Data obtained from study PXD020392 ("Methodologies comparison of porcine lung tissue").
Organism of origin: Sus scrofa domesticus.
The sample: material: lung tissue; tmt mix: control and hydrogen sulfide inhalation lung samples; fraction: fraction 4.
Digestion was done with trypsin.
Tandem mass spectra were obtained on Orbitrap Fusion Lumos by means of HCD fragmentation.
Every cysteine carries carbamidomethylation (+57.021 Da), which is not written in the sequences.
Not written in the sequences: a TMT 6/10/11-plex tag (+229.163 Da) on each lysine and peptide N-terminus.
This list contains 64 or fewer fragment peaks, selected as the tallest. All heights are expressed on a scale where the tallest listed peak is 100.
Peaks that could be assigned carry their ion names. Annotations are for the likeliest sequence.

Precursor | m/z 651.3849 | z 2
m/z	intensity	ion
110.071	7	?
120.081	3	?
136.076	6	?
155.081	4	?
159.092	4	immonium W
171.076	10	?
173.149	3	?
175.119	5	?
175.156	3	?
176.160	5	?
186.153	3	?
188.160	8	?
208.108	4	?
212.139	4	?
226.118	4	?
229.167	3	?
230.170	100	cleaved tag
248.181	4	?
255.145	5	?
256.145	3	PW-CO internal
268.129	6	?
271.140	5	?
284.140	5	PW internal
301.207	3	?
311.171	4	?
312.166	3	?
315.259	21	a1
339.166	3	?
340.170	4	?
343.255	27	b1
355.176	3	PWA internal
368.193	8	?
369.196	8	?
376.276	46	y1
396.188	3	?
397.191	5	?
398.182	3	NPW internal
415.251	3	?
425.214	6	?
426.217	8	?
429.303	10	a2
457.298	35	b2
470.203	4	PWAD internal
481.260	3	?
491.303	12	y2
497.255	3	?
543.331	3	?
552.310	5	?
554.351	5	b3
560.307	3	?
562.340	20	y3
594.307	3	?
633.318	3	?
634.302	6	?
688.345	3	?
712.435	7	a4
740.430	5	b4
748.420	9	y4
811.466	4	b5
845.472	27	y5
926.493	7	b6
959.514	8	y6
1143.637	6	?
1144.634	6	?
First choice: LNPWADK (99%)
Elemental formula: C55[13C]8H98N12[15N]2O15; Monoisotopic mass: 1300.7545 Da; Share of listed intensity explained: 65%; Bonds covered: 6 of 6; Protein match: lysophospholipase (PNPLA6, A0A0B8S029); Species: Sus scrofa; Observed mass: 1300.755 Da; Order not shown by the fragments: none